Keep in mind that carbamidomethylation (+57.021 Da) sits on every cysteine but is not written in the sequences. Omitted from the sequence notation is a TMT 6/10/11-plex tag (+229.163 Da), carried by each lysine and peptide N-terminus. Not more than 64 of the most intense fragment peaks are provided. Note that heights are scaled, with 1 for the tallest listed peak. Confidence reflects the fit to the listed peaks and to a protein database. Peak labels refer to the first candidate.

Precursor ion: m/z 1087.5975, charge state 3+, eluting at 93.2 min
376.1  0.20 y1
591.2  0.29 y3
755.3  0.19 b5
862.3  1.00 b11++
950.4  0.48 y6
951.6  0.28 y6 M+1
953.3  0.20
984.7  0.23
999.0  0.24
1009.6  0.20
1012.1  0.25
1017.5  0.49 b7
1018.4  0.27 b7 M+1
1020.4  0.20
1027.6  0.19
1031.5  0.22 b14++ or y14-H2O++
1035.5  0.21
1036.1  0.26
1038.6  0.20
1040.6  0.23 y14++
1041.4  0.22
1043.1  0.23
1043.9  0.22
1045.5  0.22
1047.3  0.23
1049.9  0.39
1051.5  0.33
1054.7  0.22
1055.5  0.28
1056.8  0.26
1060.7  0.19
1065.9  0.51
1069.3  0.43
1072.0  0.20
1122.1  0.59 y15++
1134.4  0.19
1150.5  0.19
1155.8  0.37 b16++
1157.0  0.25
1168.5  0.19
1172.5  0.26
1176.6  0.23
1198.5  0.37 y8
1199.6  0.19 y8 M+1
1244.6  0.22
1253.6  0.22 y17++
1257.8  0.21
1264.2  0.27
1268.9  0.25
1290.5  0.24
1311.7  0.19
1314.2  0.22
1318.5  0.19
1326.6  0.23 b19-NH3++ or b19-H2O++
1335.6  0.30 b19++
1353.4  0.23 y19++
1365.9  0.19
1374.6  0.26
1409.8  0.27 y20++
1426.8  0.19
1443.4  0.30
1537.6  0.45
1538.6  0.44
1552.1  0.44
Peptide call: VILAEFDYNAKPLETFPFDQSK with an M+1 precursor
Assignment confidence: 0.85
Next best: another sequence or form, 0.15
Modifications: only the fixed ones; Molecular formula: C145[13C]12H238N29[15N]3O42; Calculated monoisotopic mass: 3258.7785 Da; Explained intensity: 36%; Backbone bonds with an ion: 10 of 21; Order taken from the database: V1-I2, A4-E5, F6-D7, N9-K11, P12-E14, T15-F16, P17-D19, Q20-S21

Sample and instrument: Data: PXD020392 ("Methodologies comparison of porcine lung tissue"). Species of origin: Sus scrofa domesticus. Digestion: trypsin. Acquisition details: instrument Orbitrap Fusion Lumos, fragmentation CID. Fragments were measured at unit resolution, so match them within 0.5 m/z.